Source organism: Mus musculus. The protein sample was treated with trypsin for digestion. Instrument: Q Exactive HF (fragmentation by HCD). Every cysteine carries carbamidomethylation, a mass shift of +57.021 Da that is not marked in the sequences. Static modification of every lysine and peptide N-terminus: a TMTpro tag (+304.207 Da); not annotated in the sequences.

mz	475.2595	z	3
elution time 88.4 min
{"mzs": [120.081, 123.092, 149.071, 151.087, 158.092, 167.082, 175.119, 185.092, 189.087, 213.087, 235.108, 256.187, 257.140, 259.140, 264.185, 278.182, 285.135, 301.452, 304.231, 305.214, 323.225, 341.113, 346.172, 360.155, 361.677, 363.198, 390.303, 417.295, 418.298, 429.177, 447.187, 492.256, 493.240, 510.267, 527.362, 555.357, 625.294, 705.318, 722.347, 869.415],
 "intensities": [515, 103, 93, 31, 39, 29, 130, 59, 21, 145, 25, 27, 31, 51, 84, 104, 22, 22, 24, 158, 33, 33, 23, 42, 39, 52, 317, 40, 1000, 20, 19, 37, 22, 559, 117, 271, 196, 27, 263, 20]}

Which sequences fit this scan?
IHFPDFSTR
Reliability: 99%

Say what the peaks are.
{"y(1)": 175.119, "y(3)": 363.198, "y(4)": 510.267, "y(5)": 625.294, "y(6)": 722.347, "y(6)^2": 361.677, "y(7)": 869.415, "b(1)": 418.298, "b(2)": 555.357, "b(2)^2": 278.182, "y(1)-NH3": 158.092, "y(2)-NH3": 259.140, "y(3)-NH3": 346.172, "y(4)-H2O": 492.256, "y(4)-NH3": 493.240, "y(6)-NH3": 705.318, "a(1)": 390.303, "a(2)": 527.362, "internal-PD-CO": 185.092, "internal-ST": 189.087, "internal-PD": 213.087, "internal-FS": 235.108, "internal-HF-CO": 257.140, "internal-HF": 285.135, "internal-FPD": 360.155, "internal-PDFS": 447.187, "immonium F": 120.081, "cleaved tag": 305.214}

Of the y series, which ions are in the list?
y1, y3, y4, y5, y6 and y7.

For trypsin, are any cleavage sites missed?
No.

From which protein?
Polycomb protein EED (Eed, Q921E6), residues 294 to 302.